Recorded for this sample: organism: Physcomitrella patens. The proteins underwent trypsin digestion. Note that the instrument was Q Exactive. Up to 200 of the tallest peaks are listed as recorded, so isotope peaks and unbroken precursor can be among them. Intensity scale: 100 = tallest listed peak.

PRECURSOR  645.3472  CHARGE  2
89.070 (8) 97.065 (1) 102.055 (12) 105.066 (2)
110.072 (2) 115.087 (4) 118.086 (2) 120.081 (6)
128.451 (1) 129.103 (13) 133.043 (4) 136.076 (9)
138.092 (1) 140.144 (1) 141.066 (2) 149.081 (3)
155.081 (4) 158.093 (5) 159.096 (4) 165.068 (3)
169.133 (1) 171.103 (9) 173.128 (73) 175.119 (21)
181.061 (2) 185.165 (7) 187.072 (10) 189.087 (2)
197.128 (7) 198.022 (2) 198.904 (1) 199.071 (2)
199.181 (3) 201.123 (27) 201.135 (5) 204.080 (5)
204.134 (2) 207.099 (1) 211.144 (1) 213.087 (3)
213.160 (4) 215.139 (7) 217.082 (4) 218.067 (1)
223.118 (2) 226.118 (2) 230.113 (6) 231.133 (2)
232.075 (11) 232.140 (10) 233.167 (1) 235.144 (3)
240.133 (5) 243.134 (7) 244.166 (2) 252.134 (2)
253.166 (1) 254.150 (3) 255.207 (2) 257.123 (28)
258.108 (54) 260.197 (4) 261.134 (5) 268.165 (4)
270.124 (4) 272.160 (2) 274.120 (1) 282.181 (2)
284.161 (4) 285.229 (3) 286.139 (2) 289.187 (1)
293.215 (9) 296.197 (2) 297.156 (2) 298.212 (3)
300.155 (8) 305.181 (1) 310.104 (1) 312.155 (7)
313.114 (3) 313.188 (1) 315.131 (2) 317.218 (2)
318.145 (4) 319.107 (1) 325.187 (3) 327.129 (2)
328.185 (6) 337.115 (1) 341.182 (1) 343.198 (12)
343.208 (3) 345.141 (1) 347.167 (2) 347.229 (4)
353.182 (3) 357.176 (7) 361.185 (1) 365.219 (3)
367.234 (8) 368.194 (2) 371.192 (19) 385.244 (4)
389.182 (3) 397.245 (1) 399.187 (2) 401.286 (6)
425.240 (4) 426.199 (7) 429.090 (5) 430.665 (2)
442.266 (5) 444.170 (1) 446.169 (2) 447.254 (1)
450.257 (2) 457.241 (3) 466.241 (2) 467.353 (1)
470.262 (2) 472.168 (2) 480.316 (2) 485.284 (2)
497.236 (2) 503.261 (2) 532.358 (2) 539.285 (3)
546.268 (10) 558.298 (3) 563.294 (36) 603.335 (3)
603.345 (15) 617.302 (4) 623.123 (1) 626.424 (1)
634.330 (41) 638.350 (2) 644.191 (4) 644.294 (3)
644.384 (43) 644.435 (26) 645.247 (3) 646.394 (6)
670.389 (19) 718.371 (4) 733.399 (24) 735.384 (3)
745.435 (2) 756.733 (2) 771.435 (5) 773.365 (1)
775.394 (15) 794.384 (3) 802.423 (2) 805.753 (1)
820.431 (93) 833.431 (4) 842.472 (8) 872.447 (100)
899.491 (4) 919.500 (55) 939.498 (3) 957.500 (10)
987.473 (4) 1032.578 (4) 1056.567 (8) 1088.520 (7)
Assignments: y8 (820.431), y9 (919.500), b3 (258.108), y6 (634.330), y5 (563.294), y7 (733.399), y1 (175.119), b4 (371.192), imm. E (102.055), a4 (343.198), y5-17 (546.268), imm. Y (136.076), int(GEI) (300.155), a3 (230.113), y1-17 (158.093), a5 (442.266), y10 (1032.578), int(PGY) (318.145), y6-17 (617.302), int(VAP) (268.165), int(VAPG) (325.187), int(APGY) (389.182), b6-18 (539.285), b4-18 (353.182), y4 (466.241), b5 (470.262), y8-18 (802.423), int(APG) (226.118), b7-18 (638.350)
Shortlist:
1. AGEIVSVAPGYAR, firm, 99%
Theoretical neutral mass: 1288.6776 Da
Share of listed intensity explained: 36%
Bond coverage: 8 of 12
Protein: Large ribosomal subunit protein bL9c (LOC112286943, A0A2K1K349)
Measured neutral mass: 1288.680 Da
Stretches of unproven order: A1-E3, G10-A12
Likely also present: AC(+57.02)VDATPIIDGR [z=2] - b2 (232.075), y2 (232.140), y3 (347.167), b4 (446.169), y6 (670.389), y7 (771.435), y8 (842.472), y9 (957.500), y10 (1056.567)